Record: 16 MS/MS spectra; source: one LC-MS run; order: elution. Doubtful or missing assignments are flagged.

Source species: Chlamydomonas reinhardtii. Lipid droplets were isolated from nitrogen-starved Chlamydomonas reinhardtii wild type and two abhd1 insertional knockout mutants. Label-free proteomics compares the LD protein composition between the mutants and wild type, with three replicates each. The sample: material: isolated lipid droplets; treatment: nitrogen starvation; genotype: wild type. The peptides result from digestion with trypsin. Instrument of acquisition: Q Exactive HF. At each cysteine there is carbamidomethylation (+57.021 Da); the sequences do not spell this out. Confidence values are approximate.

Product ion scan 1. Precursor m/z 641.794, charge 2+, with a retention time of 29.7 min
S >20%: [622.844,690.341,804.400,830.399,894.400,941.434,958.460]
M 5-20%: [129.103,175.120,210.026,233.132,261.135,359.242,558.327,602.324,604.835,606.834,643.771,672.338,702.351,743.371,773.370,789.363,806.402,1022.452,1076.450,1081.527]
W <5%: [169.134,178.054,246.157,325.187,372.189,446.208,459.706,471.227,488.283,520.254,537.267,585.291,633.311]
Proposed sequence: M[+15.9949]LQGM[+15.9949]SEDLAR (confident, 99%)
Intensity explained: 53%; Bond coverage: 7 of 10
Assignments: 175.120 (y1); 233.132 (a2); 246.157 (y2); 325.187 (b3-CH4SO); 359.242 (y3); 446.208 (b4); 585.291 (y5-H2O); 672.338 (y6-H2O); 690.341 (y6); 830.399 (y8-CH4SO); 894.400 (y8); 958.460 (y9-CH4SO); 1022.452 (y9)

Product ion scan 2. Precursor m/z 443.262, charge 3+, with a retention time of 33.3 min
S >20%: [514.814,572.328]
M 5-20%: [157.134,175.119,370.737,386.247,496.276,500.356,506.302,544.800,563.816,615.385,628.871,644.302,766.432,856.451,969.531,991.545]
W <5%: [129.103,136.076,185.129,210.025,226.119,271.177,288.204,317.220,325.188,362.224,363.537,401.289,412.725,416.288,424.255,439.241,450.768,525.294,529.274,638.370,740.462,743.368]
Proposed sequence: AIDKERDVILR (confident, 99%)
Intensity explained: 71%; Bond coverage: 10 of 10; Species: Chlamydomonas reinhardtii
Assignments: 157.134 (a2); 175.119 (y1); 185.129 (b2); 271.177 (y2-NH3); 288.204 (y2); 386.247 (y6++); 401.289 (y3); 450.768 (y7++); 500.356 (y4); 506.302 (y8-NH3++); 514.814 (y8++); 529.274 (internal DKER); 563.816 (y9-NH3++); 572.328 (y9++); 615.385 (y5); 628.871 (y10++)

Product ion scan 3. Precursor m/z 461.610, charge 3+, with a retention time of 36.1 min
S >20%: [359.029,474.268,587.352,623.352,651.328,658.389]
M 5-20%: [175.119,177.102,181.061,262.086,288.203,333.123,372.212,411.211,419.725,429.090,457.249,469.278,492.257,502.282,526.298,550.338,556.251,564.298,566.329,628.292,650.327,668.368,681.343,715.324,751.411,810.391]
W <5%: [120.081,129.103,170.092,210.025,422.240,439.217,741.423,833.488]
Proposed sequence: PPQVKPLPGPPQK (fairly confident, 90%)
Intensity explained: 12%; Bond coverage: 5 of 12; Species: Chlamydomonas reinhardtii
Assignments: 129.103 (y1-H2O); 177.102 (b2-H2O); 422.240 (b4); 469.278 (y4); 526.298 (y5); 550.338 (b5); 623.352 (y6); 833.488 (y8)
Likely interfering peptide: NM[+15.9949]ALGELR, charge 2, m/z 460.24; its peaks: 175.119 (y1); 262.086 (b2); 288.203 (y2); 333.123 (b3); 474.268 (y4); 587.352 (y5); 658.389 (y6)

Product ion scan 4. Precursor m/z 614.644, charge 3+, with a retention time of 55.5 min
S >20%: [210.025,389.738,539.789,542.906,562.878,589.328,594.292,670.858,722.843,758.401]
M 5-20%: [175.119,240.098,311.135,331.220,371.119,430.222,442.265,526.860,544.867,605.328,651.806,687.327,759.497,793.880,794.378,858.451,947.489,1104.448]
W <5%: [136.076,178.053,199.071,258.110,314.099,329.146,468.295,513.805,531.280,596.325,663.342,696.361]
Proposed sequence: ESDGLYVNADGPRPVPR (fairly confident, 90%)
Intensity explained: 45%; Bond coverage: 6 of 16
Assignments: 136.076 (immonium Y); 175.119 (y1); 199.071 (b2-H2O); 314.099 (b3-H2O); 371.119 (b4-H2O); 389.738 (y7++); 468.295 (y4); 531.280 (y10-NH3++); 539.789 (y10++); 589.328 (y11++); 670.858 (y12++); 1104.448 (b11-NH3)

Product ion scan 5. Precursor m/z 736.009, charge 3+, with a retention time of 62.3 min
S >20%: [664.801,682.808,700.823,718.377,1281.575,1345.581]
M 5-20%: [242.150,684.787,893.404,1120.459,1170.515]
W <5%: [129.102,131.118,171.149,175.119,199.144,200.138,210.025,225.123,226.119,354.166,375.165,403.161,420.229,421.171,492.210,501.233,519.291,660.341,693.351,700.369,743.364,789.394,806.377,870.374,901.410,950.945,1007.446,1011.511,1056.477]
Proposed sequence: LQADSFAKPQYSSTM[+15.9949]DCLK (fairly confident, 90%)
Intensity explained: 46%; Bond coverage: 5 of 18
Assignments: 129.102 (y1-H2O); 225.123 (b2-NH3); 242.150 (b2); 420.229 (y3); 806.377 (y7-CH4SO); 870.374 (y7); 893.404 (y8-CH4SO); 1056.477 (y9-CH4SO); 1120.459 (y9); 1281.575 (y11-CH4SO); 1345.581 (y11)

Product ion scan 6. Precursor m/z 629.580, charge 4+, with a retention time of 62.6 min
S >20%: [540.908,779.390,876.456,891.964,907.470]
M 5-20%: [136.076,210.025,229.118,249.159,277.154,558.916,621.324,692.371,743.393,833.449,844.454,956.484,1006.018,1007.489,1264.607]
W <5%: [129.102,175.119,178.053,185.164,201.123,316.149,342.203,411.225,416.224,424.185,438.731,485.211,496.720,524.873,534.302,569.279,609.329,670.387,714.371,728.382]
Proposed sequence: YLVEVEPARPANGDKPSASPVYR (fairly confident, 90%)
Intensity explained: 56%; Bond coverage: 8 of 22; Species: Chlamydomonas reinhardtii
Assignments: 136.076 (immonium Y); 175.119 (y1); 201.123 (internal VE-CO); 229.118 (internal VE); 249.159 (a2); 277.154 (b2); 342.203 (internal LVE); 438.731 (y8++); 534.302 (y4); 692.371 (y6); 876.456 (y8); 891.964 (y17++); 956.484 (y18++); 1006.018 (y19++)

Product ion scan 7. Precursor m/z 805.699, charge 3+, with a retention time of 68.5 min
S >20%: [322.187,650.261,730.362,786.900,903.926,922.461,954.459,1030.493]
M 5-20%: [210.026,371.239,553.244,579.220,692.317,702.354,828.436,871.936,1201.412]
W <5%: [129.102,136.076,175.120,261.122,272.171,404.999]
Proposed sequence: GSM[+15.9949]SETSM[+15.9949]LGPVEEERYEVPR (fairly confident, 90%)
Intensity explained: 46%; Bond coverage: 7 of 20; Species: Chlamydomonas reinhardtii
Assignments: 136.076 (immonium Y); 175.120 (y1); 272.171 (y2); 371.239 (y3); 730.362 (y12++); 786.900 (y13++); 871.936 (y15-CH4SO++); 903.926 (y15++); 922.461 (y16-CH4SO++); 954.459 (y16++)

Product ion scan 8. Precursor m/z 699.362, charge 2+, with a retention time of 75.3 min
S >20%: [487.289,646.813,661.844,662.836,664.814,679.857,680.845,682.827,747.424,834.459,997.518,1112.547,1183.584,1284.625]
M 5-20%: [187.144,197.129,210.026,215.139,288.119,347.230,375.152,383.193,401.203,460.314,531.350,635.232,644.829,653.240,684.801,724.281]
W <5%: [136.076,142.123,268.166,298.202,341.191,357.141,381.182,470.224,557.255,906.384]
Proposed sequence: LTADYSSEALSIK (confident, 99%)
Intensity explained: 53%; Bond coverage: 9 of 12; Species: Chlamydomonas reinhardtii
Assignments: 136.076 (immonium Y); 187.144 (a2); 197.129 (b2-H2O); 215.139 (b2); 268.166 (b3-H2O); 288.119 (internal TAD); 347.230 (y3); 375.152 (internal SSEA); 383.193 (b4-H2O); 401.203 (b4); 460.314 (y4); 531.350 (y5); 747.424 (y7); 834.459 (y8); 997.518 (y9); 1112.547 (y10); 1183.584 (y11); 1284.625 (y12)

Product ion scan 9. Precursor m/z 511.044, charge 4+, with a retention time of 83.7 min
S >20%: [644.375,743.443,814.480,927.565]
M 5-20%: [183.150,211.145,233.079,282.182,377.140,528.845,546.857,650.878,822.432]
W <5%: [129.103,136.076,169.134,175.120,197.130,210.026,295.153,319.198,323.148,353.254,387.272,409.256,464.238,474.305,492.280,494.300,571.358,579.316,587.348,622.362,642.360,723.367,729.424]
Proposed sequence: IVKEDGVGGLFRGAAPTVVR (fairly confident, 90%)
Intensity explained: 8%; Bond coverage: 5 of 19; Species: Chlamydomonas reinhardtii
Assignments: 175.120 (y1); 474.305 (y4); 571.358 (y5); 622.362 (y12++); 642.360 (y13-NH3++); 650.878 (y13++)

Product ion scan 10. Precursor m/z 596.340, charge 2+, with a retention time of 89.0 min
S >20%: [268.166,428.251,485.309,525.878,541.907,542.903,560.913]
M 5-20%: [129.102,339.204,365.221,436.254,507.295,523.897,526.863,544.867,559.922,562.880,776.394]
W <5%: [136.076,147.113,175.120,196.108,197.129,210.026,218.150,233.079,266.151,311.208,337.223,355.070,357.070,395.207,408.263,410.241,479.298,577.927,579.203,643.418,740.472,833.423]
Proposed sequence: YGGTGLGLNLVK (fairly confident, 90%)
Intensity explained: 4%; Bond coverage: 3 of 11
Assignments: 129.102 (y1-H2O); 136.076 (immonium Y); 147.113 (y1); 643.418 (y6); 833.423 (b9)

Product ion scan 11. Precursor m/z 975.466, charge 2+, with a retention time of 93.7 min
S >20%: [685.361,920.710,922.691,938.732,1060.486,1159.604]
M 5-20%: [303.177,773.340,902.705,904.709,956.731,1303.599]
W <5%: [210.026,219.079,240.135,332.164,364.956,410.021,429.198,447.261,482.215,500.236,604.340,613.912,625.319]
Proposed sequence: M[+15.9949]AIQDDTPTYLPGLDQR (fairly confident, 90%)
Intensity explained: 20%; Bond coverage: 5 of 16
Assignments: 219.079 (b2); 303.177 (y2); 332.164 (b3); 685.361 (y6); 1159.604 (y10)

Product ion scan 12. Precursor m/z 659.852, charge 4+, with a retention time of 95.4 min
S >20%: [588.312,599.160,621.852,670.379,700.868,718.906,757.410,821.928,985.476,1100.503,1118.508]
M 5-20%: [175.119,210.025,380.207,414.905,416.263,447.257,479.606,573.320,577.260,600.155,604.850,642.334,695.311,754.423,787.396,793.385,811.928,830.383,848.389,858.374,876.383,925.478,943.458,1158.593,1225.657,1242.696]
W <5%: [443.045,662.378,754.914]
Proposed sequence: SVKDM[+15.9949]PIVQDAPPPGGFPTIRIER (fairly confident, 90%)
Intensity explained: 45%; Bond coverage: 11 of 23; Species: Chlamydomonas reinhardtii
Assignments: 175.119 (y1); 414.905 (y11+++); 447.257 (y12+++); 479.606 (y13+++); 573.320 (y10++); 577.260 (b5); 621.852 (y11++); 670.379 (y12++); 718.906 (y13++); 754.423 (y14++); 787.396 (b7); 811.928 (y15++); 925.478 (b18++); 1158.593 (b22-NH3++); 1225.657 (y22++); 1242.696 (y11)

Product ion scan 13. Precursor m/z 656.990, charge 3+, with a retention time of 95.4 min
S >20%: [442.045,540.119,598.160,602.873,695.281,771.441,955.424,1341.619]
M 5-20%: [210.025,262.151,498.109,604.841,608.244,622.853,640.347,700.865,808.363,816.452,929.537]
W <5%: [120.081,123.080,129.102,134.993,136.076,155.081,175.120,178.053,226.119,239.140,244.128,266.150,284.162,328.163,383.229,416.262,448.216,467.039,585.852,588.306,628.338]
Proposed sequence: ATAAGQKPFAAFLSCADSR (confident, 99%)
Intensity explained: 32%; Bond coverage: 9 of 18
Assignments: 120.081 (immonium F); 155.081 (b2-H2O); 175.120 (y1); 226.119 (b3-H2O); 244.128 (b3); 262.151 (y2); 328.163 (internal AAGQ); 448.216 (y4); 608.244 (y5); 628.338 (b7); 695.281 (y6); 808.363 (y7); 955.424 (y8); 1341.619 (y12)

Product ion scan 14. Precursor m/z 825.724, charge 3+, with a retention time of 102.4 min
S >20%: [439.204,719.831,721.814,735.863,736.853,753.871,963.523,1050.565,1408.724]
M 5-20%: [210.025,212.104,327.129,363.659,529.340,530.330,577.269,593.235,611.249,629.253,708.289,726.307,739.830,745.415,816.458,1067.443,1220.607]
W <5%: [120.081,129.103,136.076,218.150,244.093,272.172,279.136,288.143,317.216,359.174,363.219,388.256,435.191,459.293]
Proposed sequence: AGPGGDSSPPPM[+15.9949]PNFSFASQAAAVAK (fairly confident, 90%)
Intensity explained: 49%; Bond coverage: 12 of 25; Species: Chlamydomonas reinhardtii
Assignments: 120.081 (immonium F); 129.103 (y1-H2O); 212.104 (internal PN); 218.150 (y2); 317.216 (y3); 327.129 (internal PGGD); 359.174 (internal PNF); 388.256 (y4); 439.204 (internal PPPM[+15.9949]); 459.293 (y5); 530.330 (y6); 611.249 (b8-H2O); 629.253 (b8); 708.289 (b9-H2O); 726.307 (b9); 745.415 (y8); 816.458 (y9); 963.523 (y10); 1050.565 (y11); 1067.443 (b12); 1408.724 (y14)

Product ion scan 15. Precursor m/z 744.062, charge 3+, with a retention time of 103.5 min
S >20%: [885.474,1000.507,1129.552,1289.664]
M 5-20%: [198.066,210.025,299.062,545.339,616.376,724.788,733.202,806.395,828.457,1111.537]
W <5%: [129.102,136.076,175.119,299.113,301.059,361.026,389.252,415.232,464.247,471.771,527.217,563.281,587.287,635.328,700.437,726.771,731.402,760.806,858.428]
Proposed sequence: QIAKDYGVLIEDGPDAGVTLR (fairly confident, 90%)
Intensity explained: 46%; Bond coverage: 9 of 20; Species: Chlamydomonas reinhardtii
Assignments: 136.076 (immonium Y); 175.119 (y1); 389.252 (y3); 545.339 (y5); 616.376 (y6); 731.402 (y7); 828.457 (y8); 858.428 (b8-NH3); 885.474 (y9); 1000.507 (y10); 1111.537 (y11-H2O); 1129.552 (y11)

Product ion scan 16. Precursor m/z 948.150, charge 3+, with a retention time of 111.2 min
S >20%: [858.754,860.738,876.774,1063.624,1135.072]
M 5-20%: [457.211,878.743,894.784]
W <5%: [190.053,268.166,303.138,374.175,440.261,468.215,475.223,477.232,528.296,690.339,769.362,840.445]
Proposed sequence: [+42.0106]-M[+15.9949]LATVPATASQGLNVSRPAVLDDGSDAK (tentative, 60%); alternatively none of these (tentative, 40%)
Assignments: 190.053 (b1); 268.166 (internal VPA); 303.138 (b2); 374.175 (b3); 440.261 (internal VSRP); 457.211 (b4-H2O); 475.223 (b4); 477.232 (y5); 1135.072 (y23++)